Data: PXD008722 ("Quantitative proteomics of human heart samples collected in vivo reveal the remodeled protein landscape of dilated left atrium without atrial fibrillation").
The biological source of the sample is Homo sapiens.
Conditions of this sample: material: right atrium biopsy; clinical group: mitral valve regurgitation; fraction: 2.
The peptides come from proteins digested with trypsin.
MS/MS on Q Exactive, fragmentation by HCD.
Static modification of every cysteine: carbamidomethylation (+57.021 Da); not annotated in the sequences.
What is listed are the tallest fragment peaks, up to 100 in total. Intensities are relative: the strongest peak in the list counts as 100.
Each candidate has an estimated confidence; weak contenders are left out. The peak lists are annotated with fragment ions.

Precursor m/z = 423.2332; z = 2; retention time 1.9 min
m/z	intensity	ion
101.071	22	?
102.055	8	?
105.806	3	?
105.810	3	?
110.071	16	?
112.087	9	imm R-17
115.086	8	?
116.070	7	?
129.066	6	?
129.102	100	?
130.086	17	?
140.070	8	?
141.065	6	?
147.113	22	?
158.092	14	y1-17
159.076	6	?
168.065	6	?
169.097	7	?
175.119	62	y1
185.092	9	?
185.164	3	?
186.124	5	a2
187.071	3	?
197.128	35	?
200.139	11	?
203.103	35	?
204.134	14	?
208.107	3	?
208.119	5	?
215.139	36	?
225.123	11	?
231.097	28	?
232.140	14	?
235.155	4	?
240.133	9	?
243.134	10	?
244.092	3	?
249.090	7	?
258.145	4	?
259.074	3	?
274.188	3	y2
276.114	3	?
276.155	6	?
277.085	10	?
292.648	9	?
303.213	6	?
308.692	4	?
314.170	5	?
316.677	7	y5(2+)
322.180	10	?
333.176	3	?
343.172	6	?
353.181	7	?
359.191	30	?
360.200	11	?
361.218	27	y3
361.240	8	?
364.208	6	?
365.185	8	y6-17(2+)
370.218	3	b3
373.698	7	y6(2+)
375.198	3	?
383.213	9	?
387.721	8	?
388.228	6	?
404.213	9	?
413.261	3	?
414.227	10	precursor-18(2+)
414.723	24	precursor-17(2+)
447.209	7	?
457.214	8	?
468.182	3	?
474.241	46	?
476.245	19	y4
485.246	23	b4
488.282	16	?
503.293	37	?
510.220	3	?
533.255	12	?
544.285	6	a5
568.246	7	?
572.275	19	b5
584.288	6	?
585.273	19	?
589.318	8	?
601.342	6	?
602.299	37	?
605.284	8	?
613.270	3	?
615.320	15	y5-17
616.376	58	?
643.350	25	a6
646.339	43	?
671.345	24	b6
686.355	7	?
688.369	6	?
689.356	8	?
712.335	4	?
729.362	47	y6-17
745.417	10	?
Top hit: VNRDSVR (99%)
Modifications: none
Formula: C33H60N14O12
Theoretical neutral mass: 844.4515 Da
Mass error: +0.4 ppm
Matched intensity: 26%
From protein: Carnitine O-acetyltransferase (CRAT, P43155)
Residues: 271-277
Measured neutral mass: 844.452 Da
Residues whose order the peaks leave open: none